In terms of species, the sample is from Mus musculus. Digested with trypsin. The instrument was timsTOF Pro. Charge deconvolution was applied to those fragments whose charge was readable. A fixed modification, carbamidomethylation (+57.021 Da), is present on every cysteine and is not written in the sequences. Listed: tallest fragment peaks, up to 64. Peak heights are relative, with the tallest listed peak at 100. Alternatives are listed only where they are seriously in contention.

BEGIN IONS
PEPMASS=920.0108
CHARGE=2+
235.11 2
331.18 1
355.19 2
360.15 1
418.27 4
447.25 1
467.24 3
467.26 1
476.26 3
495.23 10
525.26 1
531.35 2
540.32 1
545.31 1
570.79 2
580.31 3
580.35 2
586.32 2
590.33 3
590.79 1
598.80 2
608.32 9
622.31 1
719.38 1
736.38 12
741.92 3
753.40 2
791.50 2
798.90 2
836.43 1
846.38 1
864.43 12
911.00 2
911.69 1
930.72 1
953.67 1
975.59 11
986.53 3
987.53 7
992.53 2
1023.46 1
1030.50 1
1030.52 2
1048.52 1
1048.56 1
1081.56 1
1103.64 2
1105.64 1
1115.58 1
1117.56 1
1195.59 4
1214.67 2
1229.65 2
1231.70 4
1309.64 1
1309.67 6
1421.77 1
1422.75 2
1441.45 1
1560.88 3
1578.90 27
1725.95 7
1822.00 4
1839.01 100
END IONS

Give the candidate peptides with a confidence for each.
[Acetyl]-AFPHLQQPSFLLASLK (almost certain)

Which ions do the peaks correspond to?
418.27 -> y4; 467.24 -> a4; 467.26 -> int. LQQP; 476.26 -> int. PHLQ; 495.23 -> b4; 531.35 -> y5; 608.32 -> b5; 736.38 -> b6; 791.50 -> y7; 864.43 -> b7; 911.00 -> p-H2O++; 975.59 -> y9; 1030.52 -> b9-H2O; 1048.52 -> b9; 1103.64 -> y10; 1195.59 -> b10; 1214.67 -> y11-NH3; 1231.70 -> y11; 1421.77 -> b12; 1560.88 -> y14-H2O; 1578.90 -> y14; 1725.95 -> y15; 1839.01 -> p

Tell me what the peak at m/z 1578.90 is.
m/z 1578.90 represents y14, namely the last 14 residues (PHLQQPSFLLASLK), charge 1+.

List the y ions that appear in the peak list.
y4, y5, y7, y9, y10, y11, y14 and y15.

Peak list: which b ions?
b4, b5, b6, b7, b9, b10 and b12.

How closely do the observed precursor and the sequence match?
Error -1.1 ppm vs. calculated m/z 920.0118.